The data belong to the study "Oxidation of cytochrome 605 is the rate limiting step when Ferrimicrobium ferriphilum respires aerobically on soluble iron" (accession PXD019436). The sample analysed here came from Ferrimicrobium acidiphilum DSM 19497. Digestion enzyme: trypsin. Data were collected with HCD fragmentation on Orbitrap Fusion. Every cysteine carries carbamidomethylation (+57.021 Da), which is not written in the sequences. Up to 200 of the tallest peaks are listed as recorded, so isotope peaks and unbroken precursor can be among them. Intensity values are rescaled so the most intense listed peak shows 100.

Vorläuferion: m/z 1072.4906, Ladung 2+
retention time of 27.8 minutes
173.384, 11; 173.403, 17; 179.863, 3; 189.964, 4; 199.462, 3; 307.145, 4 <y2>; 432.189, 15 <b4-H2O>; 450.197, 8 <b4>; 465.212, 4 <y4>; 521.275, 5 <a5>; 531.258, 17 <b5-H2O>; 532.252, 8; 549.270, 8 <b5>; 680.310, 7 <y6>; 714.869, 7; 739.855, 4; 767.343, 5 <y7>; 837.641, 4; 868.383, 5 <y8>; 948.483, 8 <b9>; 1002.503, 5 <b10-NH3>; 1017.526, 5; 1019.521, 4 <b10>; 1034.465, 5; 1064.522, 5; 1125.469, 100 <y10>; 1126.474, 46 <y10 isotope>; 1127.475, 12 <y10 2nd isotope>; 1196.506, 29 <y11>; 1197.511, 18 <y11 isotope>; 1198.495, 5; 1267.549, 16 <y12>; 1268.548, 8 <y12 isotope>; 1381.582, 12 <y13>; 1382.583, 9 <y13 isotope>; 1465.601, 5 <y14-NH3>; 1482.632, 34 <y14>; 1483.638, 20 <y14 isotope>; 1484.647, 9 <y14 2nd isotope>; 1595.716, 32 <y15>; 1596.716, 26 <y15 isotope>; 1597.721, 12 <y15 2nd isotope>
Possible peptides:
  SFNTVITNAAPCTSSQASCK 0.99
Elemental formula: C87H142N26O33S2; Calculated monoisotopic mass: 2142.9674 Da; Precursor error: -0.4 ppm; Intensity explained: 86%; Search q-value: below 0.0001; From protein: Periplasmic oligopeptide-binding protein (oppA, A0A0D8FXN5); Neutral mass: 2142.967 Da; Specificity: one end was not made by the enzyme